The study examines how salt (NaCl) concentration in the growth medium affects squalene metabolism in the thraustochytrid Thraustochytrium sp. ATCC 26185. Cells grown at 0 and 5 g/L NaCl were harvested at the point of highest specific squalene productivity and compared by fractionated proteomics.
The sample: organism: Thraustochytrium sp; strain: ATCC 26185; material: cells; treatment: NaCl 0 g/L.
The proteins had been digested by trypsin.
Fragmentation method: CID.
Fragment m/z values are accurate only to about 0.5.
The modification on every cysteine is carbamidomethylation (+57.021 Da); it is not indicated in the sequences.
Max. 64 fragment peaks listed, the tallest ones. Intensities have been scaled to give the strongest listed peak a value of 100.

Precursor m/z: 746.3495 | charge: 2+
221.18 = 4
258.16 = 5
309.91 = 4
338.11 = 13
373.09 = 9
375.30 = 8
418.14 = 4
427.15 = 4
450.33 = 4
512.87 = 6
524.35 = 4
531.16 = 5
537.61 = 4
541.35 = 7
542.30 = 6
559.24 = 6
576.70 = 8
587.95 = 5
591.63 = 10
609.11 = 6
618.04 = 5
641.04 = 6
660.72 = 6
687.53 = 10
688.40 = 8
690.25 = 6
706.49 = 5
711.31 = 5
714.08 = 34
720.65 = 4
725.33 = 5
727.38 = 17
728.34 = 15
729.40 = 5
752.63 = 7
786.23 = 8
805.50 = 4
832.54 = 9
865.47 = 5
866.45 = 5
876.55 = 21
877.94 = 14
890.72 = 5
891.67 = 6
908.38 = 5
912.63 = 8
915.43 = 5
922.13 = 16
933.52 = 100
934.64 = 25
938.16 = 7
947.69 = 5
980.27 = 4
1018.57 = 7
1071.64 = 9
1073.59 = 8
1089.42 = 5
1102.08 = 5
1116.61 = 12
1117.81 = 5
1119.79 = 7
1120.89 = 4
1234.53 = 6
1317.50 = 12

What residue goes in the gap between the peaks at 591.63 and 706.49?
The difference is 114.86, which corresponds to aspartate (D), residue mass 115.03.

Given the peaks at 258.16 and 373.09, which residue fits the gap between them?
Observed 114.93, residue mass 115.03, matched to aspartate (D).

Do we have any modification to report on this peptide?
Modifications to report: none.

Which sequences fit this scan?
#1 WADSVGGLDGMIDR - 0.99

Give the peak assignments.
y5 (591.63); y6 (706.49); y8 (876.55); y9 (933.52); y11 (1119.79); y12 (1234.53); y12²⁺ (618.04); b2 (258.16); b3 (373.09); b5 (559.24); b11 (1089.42); b13 (1317.50); y9-H2O (915.43); b5-H2O (541.35); b11-H2O (1071.64); y9 13C (934.64); y11 13C (1120.89)

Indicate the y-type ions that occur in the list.
y5, y6, y8, y9, y11 and y12.

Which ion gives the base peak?
The peak at m/z 933.52 is the ion y9, which here means the last 9 residues (GGLDGMIDR), charge 1+.

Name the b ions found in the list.
b2, b3, b5, b11 and b13.